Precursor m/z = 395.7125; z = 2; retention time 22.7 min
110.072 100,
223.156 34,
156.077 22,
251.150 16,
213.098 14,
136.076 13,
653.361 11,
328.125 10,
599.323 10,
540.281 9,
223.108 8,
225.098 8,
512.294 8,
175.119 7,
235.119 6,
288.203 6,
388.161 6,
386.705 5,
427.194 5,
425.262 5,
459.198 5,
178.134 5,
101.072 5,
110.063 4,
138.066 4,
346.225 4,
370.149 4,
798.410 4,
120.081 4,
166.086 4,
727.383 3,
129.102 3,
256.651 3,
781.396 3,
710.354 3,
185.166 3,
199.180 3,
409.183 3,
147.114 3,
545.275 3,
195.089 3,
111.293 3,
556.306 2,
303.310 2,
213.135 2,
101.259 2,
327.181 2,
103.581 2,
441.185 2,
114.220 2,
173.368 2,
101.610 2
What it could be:
  HIIVDGH (confident, 99%)
Mods: none
Formula: C35H55N11O10
Theoretical neutral mass: 789.4133 Da
Error: -3.7 ppm
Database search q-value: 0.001
Observed mass: 789.410 Da
Order not fixed by the main ion series: none
Fragment matches: 110.07: H immonium | 138.07: y1-H2O | 156.08: y1 | 195.09: y2-H2O | 213.10: y2 | 223.16: a2 | 251.15: b2 | 327.18: y6++ | 328.13: y3 | 346.23: b3-H2O | 386.71: precursor-H2O++ | 409.18: y4-H2O | 427.19: y4 | 540.28: y5 | 653.36: y6

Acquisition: The peptides result from digestion with trypsin. Fragmentation | HCD.